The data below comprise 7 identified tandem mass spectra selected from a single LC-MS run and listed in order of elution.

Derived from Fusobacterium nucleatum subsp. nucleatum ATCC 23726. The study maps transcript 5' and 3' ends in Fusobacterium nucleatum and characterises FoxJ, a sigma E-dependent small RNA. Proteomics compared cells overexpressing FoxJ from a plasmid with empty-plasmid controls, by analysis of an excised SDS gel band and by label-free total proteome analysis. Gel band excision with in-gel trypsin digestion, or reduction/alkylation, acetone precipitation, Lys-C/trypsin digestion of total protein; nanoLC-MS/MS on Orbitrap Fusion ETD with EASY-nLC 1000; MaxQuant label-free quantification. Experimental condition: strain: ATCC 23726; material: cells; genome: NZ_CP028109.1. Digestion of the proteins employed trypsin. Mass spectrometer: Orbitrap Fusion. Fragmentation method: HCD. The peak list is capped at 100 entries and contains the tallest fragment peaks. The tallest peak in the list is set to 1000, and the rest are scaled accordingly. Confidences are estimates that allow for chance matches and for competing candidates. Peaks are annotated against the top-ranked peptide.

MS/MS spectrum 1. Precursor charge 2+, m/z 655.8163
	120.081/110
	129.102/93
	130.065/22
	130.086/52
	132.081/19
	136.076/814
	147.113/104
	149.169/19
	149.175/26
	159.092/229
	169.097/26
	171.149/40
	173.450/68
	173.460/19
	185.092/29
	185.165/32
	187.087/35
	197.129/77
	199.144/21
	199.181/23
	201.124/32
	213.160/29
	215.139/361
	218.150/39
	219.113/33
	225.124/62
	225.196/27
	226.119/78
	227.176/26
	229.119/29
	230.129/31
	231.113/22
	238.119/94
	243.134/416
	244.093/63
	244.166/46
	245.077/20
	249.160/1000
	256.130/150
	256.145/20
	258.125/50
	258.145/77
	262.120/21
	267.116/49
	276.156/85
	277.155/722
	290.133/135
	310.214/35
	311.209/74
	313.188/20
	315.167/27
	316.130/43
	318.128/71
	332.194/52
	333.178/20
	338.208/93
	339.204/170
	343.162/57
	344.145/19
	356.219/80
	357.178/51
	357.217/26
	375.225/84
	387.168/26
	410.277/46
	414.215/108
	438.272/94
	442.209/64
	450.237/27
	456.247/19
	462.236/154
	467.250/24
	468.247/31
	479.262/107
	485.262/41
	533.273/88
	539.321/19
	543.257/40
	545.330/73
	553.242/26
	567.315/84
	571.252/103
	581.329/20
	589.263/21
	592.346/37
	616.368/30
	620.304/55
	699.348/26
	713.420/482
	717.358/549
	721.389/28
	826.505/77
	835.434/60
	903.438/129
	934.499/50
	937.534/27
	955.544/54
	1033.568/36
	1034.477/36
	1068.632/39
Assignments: y1 +K 147.113; y2 +E 276.156; y3 +W 462.236; y4 +A 533.273; y5 +S 620.304; y6 +P 717.358; y7 +W 903.438; y8 +M 1034.477; b2 +IY 277.155; y1-H2O 129.102; y1-NH3 130.086; y2-H2O 258.145; y6-H2O 699.348; a2 249.160; int PS 185.092; int AW-CO 230.129; int PSA-H2O 238.119; int PSA 256.130; int AW 258.125; int MW-CO 290.133; int WE 316.130; int MW 318.128; int AWE 387.168; int WPSA 442.209; int PSAWE 571.252; Y immonium 136.076; W immonium 159.092
Hits:
#1 IYMWPSAWEK: confident, 99%
PTMs: none | Protein: Glutathione hydrolase proenzyme (ggt, D5REB7) | Precursor neutral mass: 1309.618 Da

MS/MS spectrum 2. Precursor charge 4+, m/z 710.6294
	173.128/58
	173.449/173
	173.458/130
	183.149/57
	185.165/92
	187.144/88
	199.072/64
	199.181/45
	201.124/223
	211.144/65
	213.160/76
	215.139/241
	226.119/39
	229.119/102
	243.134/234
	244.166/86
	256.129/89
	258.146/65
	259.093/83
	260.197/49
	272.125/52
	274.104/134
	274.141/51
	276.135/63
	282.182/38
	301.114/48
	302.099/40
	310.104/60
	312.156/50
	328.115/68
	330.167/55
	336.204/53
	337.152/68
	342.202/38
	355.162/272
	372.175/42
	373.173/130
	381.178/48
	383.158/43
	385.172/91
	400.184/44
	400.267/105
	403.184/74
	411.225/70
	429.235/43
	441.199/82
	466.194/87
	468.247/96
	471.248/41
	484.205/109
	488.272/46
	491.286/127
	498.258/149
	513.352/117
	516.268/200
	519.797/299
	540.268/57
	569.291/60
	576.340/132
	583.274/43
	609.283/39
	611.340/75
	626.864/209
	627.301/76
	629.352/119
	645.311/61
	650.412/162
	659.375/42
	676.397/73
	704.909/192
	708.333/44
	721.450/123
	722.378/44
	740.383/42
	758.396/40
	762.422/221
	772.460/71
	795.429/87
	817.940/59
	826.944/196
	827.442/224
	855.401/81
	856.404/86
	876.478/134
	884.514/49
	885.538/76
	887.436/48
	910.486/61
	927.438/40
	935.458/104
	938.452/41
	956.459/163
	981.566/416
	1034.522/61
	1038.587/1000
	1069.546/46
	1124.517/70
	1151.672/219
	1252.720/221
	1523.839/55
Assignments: y2 +PK 244.166; y3 +R 400.267; y4 +L 513.352; y5 +H 650.412; y6 +A 721.450; y7 +Y 884.514; y8 +P 981.566; y8 2+ 491.286; y9 +G 1038.587; y9 2+ 519.797; y10 +I 1151.672; y10 2+ 576.340; y11 +T 1252.720; y11 2+ 626.864; y12 2+ +V 676.397; y13 2+ +G 704.909; y14 +N[Deamidated] 1523.839; y14 2+ 762.422; y15 2+ +E 826.944; y16 2+ +V 876.478; b2 +IE 243.134; b3 +S 330.167; b5 +SV 516.268; b6 +I 629.352; b7 +E 758.396; b8 +E 887.436; y15-H2O 2+ 817.940; b3-H2O 312.156; b5-H2O 498.258; b6-H2O 611.340; b7-H2O 740.383; b9-H2O 956.459; b10-H2O 1069.546; a2 215.139; a5 488.272; int SI-CO 173.128; int VI-CO 185.165; int SI 201.124; int VI 213.160; int VE 229.119; int SSV-H2O 256.129; int GVT 258.146; int EE 259.093; int N[Deamidated]GV 272.125; int SSV 274.141; int EN[Deamidated]G 302.099; int VIE 342.202; int IEE 372.175; int N[Deamidated]GVT 373.173; int ESSV 403.184; int SVIE 429.235; int VIEE 471.248; y15 2+ M+1 827.442
Hits:
#1 IESSVIEESIVEN[Deamidated]GVTIGPYAHLRPK selected as M+1: probable, 90%
PTMs: deamidation on N13 | Protein: Bifunctional protein GlmU (glmU, Q8RHM3) | Precursor neutral mass: 2838.488 Da (M+1 peak)

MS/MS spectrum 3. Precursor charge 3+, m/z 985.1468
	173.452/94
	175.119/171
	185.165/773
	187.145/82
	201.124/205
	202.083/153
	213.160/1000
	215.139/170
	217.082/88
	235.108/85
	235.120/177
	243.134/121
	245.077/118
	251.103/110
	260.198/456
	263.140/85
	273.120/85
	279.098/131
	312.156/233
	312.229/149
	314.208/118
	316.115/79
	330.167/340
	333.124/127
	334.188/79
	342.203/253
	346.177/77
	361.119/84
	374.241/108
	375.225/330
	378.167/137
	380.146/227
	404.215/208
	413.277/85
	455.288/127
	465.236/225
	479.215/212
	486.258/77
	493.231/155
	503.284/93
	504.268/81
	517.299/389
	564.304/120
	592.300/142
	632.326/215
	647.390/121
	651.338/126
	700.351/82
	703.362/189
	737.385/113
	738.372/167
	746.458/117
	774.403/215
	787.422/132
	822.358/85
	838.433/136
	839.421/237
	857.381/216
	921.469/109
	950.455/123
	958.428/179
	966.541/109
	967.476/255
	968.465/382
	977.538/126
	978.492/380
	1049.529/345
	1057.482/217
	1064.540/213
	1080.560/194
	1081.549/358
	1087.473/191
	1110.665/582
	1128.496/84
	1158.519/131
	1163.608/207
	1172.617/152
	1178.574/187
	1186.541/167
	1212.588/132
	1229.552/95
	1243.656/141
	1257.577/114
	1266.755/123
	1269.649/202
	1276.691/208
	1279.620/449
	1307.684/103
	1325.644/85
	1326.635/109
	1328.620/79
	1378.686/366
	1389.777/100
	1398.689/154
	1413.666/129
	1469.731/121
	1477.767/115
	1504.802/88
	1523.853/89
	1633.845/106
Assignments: y2 +LK 260.198; y3 +N[Deamidated] 375.225; y4 +E 504.268; y5 +F 651.338; y6 +S 738.372; y7 +T 839.421; y8 +E 968.465; y9 +I 1081.549; y10 +M 1212.588; y11 +N 1326.635; y12 +S 1413.666; b2 +VL 213.160; b3 +V 312.229; b4 +T 413.277; b6 +PH 647.390; b7 +V 746.458; b12 1269.649; b13 +E 1398.689; b14 +A 1469.731; y4-H2O 486.258; y8-H2O 950.455; a2 185.165; int ASN 273.120; int LVT 314.208; int DEA 316.115; int SNM 333.124; int PHV 334.188; int YTD 380.146
Hits:
#1 VLVTPHVGSYTDEAASNMIETSFEN[Deamidated]LK: confident, 98%
PTMs: deamidation on N25 | Protein: 4-phosphoerythronate dehydrogenase (pdxB, D5RE86) | Precursor neutral mass: 2952.419 Da

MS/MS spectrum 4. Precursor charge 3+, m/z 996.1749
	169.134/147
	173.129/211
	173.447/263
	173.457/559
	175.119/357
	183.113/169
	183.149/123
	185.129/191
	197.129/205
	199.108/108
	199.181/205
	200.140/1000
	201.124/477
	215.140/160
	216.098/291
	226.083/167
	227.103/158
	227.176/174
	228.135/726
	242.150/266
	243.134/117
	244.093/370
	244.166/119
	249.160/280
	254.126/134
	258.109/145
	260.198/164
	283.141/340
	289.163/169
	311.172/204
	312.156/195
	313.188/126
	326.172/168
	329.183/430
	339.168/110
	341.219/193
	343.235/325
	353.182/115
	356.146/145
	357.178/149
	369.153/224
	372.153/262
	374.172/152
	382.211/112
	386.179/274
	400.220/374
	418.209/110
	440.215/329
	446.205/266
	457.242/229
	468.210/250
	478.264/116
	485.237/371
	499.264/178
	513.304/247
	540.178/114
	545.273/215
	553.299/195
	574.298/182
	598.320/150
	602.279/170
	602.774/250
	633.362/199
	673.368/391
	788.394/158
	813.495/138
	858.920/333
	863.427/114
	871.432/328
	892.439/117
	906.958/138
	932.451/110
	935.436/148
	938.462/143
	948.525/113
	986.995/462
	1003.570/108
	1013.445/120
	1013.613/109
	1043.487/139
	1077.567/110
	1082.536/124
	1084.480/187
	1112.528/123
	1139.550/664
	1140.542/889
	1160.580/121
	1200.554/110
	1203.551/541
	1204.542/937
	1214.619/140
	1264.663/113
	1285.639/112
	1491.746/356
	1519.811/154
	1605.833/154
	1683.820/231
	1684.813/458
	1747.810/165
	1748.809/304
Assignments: y1 +R 175.119; y4 +TTT 478.264; y6 +YF 788.394; y7 +M[Oxidation] 935.436; y10 +PGN 1203.551; y10 2+ 602.279; y15 1747.810; y16 2+ +K 938.462; b3 +GAE 258.109; b4 +N 372.153; b5 +I 485.237; b6 +L 598.320; y7-CH4SO 871.432; y10-CH4SO 1139.550; y15-CH4SO 1683.820; a5 457.242; y15-CH4SO M+1 1684.813; y15 M+1 1748.809
Hits:
#1 GAENILSQIAIKPGQYVPGNM[Oxidation]YFTTTR selected as M+1: probable, 85%
PTMs: oxidation on M21 | Protein: Tyrosine phenol-lyase (tpl, Q8RHM6) | Precursor neutral mass: 2985.503 Da (M+1 peak)

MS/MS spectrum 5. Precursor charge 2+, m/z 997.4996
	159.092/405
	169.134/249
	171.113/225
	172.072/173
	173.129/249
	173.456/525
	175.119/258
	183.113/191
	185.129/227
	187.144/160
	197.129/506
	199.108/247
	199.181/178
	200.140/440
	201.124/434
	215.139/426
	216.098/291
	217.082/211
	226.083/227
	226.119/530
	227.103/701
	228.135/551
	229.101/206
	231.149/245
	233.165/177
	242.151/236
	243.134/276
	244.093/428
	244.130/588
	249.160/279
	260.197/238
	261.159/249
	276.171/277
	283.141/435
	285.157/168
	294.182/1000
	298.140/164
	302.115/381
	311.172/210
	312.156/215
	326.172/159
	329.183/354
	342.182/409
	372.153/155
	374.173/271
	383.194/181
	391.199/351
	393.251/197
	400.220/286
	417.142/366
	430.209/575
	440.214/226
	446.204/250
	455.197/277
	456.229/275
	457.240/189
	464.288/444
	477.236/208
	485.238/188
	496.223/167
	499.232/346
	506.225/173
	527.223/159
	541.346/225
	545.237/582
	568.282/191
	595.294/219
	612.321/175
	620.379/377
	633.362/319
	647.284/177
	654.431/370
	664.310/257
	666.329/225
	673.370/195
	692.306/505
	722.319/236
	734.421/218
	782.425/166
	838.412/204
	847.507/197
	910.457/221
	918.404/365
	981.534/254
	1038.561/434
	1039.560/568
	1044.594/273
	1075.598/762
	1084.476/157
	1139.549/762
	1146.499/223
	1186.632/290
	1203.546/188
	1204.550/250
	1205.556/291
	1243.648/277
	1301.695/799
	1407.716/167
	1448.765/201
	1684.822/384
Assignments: y2 +FK 294.182; y3 +V 393.251; y4 +A 464.288; y6 +GV 620.379; y7 +N 734.421; y8 +L 847.507; y10 +PM 1075.598; y12 +PE 1301.695; y13 +F 1448.765; b2 +KD 244.130; b3 +W 430.209; b4 +D 545.237; b5 +F 692.306; b7 +PE 918.404; b9 +PM 1146.499; y2-H2O 276.171; y11-H2O 1186.632; b2-H2O 226.119; b2-NH3 227.103; b4-H2O 527.223; a5 664.310; int GVA 228.135; int LNG 285.157; int FPE 374.173; int DWD 417.142; int PEPM 455.197; int PMLN 456.229; int PEPML 568.282; int PMLNGV 612.321; W immonium 159.092
Hits:
#1 KDWDFPEPMLNGVAVFK selected as M+1: confident, 99%
PTMs: none | Protein: MFS transporter (HMPREF0397_1482, D5RE47) | Precursor neutral mass: 1992.985 Da (M+1 peak)

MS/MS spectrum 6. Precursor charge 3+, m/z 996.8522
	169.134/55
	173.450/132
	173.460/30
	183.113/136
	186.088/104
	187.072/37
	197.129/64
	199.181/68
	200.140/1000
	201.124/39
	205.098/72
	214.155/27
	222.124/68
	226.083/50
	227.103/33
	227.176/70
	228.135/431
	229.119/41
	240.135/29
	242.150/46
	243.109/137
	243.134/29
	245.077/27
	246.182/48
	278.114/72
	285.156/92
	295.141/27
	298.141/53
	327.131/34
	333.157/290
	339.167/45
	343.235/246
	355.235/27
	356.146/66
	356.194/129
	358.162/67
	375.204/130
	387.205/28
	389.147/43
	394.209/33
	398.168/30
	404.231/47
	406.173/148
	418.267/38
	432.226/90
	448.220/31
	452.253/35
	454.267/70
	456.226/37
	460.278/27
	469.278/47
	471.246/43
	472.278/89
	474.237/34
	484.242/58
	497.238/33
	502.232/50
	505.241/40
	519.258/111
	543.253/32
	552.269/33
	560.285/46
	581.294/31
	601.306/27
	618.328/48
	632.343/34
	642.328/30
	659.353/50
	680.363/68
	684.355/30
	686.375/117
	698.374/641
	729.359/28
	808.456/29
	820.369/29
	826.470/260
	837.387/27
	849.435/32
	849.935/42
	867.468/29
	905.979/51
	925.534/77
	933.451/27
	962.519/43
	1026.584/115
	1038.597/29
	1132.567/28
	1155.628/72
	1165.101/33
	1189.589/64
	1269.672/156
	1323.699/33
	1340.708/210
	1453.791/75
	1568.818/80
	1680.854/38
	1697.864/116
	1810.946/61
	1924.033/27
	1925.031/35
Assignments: y2 +VK 246.182; y3 +P 343.235; y4 +E 472.278; y6 +PE 698.374; y7 +K 826.470; y8 +V 925.534; y9 +T 1026.584; y10 +E 1155.628; y11 +N 1269.672; y12 +A 1340.708; y13 +I 1453.791; y14 +D 1568.818; y15 +E 1697.864; y15 2+ 849.435; y16 +I 1810.946; y16 2+ 905.979; y17 +L 1924.033; y17 2+ 962.519; y20 2+ +YNQ 1165.101; b2 +NI 228.135; b3 +F 375.204; b4 +G 432.226; b5 +Q 560.285; b6 +V 659.353; y4-H2O 454.267; y6-H2O 680.363; y7-H2O 808.456; b5-NH3 543.253; b6-NH3 642.328; a2 200.140; a4 404.231; int PV-CO 169.134; int TV-H2O 183.113; int GQ 186.088; int PV 197.129; int LI-CO 199.181; int TV 201.124; int FG 205.098; int QL-CO 214.155; int PE 227.103; int LI 227.176; int DI 229.119; int QL 242.150; int NQ 243.109; int IE 243.134; int ED 245.077; int YN 278.114; int GQV 285.156; int FGQ 333.157; int QLI 355.235; int PEE 356.146; int NQL 356.194; int IED 358.162; int YNQ 406.173; int GQVY 448.220; int NQLI 469.278; int LIED 471.246; int KPEE 484.242; int QVYN 505.241; int YNQL 519.258; int PEEPV 552.269; y15 2+ M+1 849.935; y17 M+1 1925.031
Hits:
#1 NIFGQVYNQLIEDIANETVKPEEPVK selected as M+1: confident, 99%
PTMs: none | Protein: peptidylprolyl isomerase (HMPREF0397_1431, D5RDZ6) | Precursor neutral mass: 2987.535 Da (M+1 peak)

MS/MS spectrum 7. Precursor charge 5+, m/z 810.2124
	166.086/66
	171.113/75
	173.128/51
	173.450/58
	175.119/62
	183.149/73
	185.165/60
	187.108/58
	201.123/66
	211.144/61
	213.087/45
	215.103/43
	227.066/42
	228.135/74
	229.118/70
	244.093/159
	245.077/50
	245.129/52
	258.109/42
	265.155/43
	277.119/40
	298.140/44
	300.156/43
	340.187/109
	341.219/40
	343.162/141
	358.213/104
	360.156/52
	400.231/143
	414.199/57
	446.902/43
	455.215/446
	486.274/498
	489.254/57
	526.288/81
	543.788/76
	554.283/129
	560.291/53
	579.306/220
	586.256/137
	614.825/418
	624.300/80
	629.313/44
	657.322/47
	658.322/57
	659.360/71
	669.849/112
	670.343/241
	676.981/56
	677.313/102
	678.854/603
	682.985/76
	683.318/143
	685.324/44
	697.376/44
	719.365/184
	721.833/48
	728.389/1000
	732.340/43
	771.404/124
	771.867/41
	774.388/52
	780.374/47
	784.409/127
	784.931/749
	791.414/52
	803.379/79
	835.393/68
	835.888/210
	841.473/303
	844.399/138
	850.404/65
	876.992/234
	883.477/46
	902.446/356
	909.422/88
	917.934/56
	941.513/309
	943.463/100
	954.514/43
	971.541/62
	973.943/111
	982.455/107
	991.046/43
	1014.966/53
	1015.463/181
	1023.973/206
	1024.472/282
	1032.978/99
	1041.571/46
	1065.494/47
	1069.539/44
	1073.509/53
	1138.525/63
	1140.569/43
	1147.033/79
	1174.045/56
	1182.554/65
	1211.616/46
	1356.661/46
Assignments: y1 +R 175.119; y4 +PGA 400.231; y10 971.541; y10 2+ 486.274; y11 2+ +D 543.788; y12 2+ +A 579.306; y13 2+ +A 614.825; y14 2+ +Q 678.854; y15 2+ +V 728.389; y16 2+ +L 784.931; y17 2+ +I 841.473; y18 2+ +A 876.992; y19 2+ +E 941.513; y20 2+ +V 991.046; y21 2+ +T 1041.571; b2 +QD 244.093; b3 +V 343.162; b15 2+ 844.399; b16 2+ +F 917.934; b17 2+ +E 982.455; b18 2+ +T 1032.978; b20 2+ +VE 1147.033; b21 2+ +A 1182.554; y7-NH3 697.376; y8-NH3 784.409; y9-NH3 883.477; y10-NH3 954.514; y11-NH3 1069.539; y12-NH3 1140.569; y13-NH3 1211.616; y14-H2O 2+ 669.849; y14-NH3 2+ 670.343; b2-NH3 227.066; b6-NH3 624.300; b13-NH3 2+ 721.833; b15-H2O 2+ 835.393; b15-NH3 2+ 835.888; b16-NH3 2+ 909.422; b17-NH3 2+ 973.943; b18-H2O 2+ 1023.973; b18-NH3 2+ 1024.472; b19-H2O 2+ 1073.509; b20-NH3 2+ 1138.525; b21-NH3 2+ 1174.045; int AV 171.113; int TV-CO 173.128; int VS 187.108; int TV 201.123; int DV 215.103; int IN 228.135; int EV 229.118; int AAD 258.109; int EF 277.119; int VEA 300.156; int LVQ 341.219
Hits:
#1 QDVINAVMAHHNEVEFETVEAILVQAADAVSASRPGAR selected as M+2: probable, 90%
PTMs: none | Protein: Ribonuclease Y (rny, Q8RHT2) | Precursor neutral mass: 4046.026 Da (M+2 peak)